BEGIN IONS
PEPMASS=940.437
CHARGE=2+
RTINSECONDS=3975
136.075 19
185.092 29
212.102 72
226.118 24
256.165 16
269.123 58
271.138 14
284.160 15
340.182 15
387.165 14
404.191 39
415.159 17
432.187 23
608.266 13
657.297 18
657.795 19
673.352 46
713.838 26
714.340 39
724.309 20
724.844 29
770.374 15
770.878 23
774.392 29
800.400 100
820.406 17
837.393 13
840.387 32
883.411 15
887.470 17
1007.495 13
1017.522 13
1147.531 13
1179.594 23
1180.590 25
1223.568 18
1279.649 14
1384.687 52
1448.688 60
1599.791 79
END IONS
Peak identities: 212.102 b2+ | 1448.688 y13+ | 269.123 b3+ | 1384.687 y13-CH4SO+ | 404.191 a4+ | 724.844 y13++ | 432.187 b4+ | 724.309 y6+ | 136.075 immonium Y | 1223.568 y11+ | 657.297 b6+ | 415.159 b4-NH3+ | 883.411 y16++ | 1007.495 y9+ | 837.393 y7+
Putative peptide: NPGYPQSEGLLGECM[Oxidation]IR
Conf.: 99%
Modifications: oxidation on M15
Molecular formula: C79H126N22O27S2
Theoretical neutral mass: 1878.8604 Da
Intensity explained: 41%
Taxon: Homo sapiens
Order not shown by the fragments: P5-Q6, S7-E8, G9-L10, G12-R17

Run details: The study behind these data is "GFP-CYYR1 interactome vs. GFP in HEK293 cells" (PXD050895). Material from Homo sapiens was analysed. Conditions of this sample: strain: HEK293; material: cell lysate; extract: GFP-Trap affinity pull-down. enzyme=trypsin. Acquisition: HCD on Q Exactive HF-X.